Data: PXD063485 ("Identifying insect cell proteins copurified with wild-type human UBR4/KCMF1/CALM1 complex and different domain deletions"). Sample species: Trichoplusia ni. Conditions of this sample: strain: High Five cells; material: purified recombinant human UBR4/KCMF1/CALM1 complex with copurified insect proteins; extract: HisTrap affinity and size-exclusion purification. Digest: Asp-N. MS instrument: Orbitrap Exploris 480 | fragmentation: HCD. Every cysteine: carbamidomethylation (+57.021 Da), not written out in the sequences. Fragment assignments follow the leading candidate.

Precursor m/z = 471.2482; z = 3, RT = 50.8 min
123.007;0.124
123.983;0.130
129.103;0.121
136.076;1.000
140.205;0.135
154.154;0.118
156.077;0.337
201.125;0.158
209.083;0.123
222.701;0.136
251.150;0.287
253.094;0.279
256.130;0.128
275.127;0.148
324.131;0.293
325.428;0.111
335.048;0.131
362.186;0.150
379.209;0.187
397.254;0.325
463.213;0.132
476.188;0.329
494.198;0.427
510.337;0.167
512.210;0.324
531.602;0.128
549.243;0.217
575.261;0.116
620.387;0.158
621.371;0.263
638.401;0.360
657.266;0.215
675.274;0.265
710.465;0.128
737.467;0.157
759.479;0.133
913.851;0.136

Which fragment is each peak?
136.076	imm Y
494.198	b5-H2O
638.401	y5
397.254	y3
512.210	b5
324.131	b3
251.150	internal IH
253.094	b2
675.274	b6
621.371	y5-NH3
657.266	b6-H2O
379.209	internal QIH
510.337	y4
737.467	y6
129.103	y1-H2O

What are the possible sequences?
DHASTYVQIHIK
Conf.: 99%

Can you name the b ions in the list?
b2, b3, b5 and b6.

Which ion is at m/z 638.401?
That peak, m/z 638.401, is y5: the last 5 residues (QIHIK), charge 1+.